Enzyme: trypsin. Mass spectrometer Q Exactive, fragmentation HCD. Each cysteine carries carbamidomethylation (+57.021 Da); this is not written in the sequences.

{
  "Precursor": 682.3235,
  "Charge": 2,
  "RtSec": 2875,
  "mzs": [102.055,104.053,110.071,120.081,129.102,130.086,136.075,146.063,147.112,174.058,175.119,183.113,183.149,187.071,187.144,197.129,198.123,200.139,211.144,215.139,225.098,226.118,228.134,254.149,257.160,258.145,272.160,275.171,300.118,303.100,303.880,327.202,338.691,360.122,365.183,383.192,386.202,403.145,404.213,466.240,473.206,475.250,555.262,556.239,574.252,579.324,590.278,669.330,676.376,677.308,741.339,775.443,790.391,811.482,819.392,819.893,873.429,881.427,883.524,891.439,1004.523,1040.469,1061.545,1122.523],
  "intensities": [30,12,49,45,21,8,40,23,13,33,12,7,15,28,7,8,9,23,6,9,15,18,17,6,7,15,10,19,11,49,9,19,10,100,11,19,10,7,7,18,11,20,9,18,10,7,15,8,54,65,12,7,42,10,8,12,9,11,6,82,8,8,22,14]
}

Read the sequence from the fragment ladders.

The precursor, m/z 682.3235 with charge state 2+, has neutral mass 1362.632 Da.

y series, read from the C-terminus, starting from water plus a proton (19.018):
y1 147.112: +128.094 = K
y2 275.171: +128.059 = Q
y3 404.213: +129.042 = E
y4 475.250: +71.037 = A
y5 590.278: +115.028 = D
y6 677.308: +87.030 = S
y7 790.391: +113.083 = L/I
y8 891.439: +101.048 = T
y9 1004.523: +113.084 = L/I
y10 1061.545: +57.022 = G
Whole peptide (MH+) minus the last y ion: 302.09 = a gap that this step does not resolve

b series | from N-terminus | start H+ (1.007):
b1 174.058: +173.051 = M with the terminal +42.01
b2 303.100: +129.042 = E
b3 360.122: +57.022 = G
b4 473.206: +113.084 = L/I
b5 574.252: +101.046 = T

[+42.0106]-MEGLTLSDAEQK matches; calculated mass 1362.634 Da. The masses do not tell L from I, so that choice is not read from the ladders.

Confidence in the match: firm, 99%
Identified fragments:
147.112 → y(1)
275.171 → y(2)
404.213 → y(3)
475.250 → y(4)
590.278 → y(5)
677.308 → y(6)
790.391 → y(7)
891.439 → y(8)
1004.523 → y(9)
1061.545 → y(10)
174.058 → b(1)
303.100 → b(2)
360.122 → b(3)
473.206 → b(4)
574.252 → b(5)
129.102 → y(1)-H2O
130.086 → y(1)-NH3
257.160 → y(2)-H2O
258.145 → y(2)-NH3
386.202 → y(3)-H2O
873.429 → y(8)-H2O
556.239 → b(5)-H2O
669.330 → b(6)-H2O
146.063 → a(1)
187.071 → int EG
187.144 → int LT-CO
197.129 → int LT-H2O
215.139 → int LT
254.149 → int GLT-H2O
272.160 → int GLT
403.145 → int SDAE
102.055 → imm E
104.053 → imm M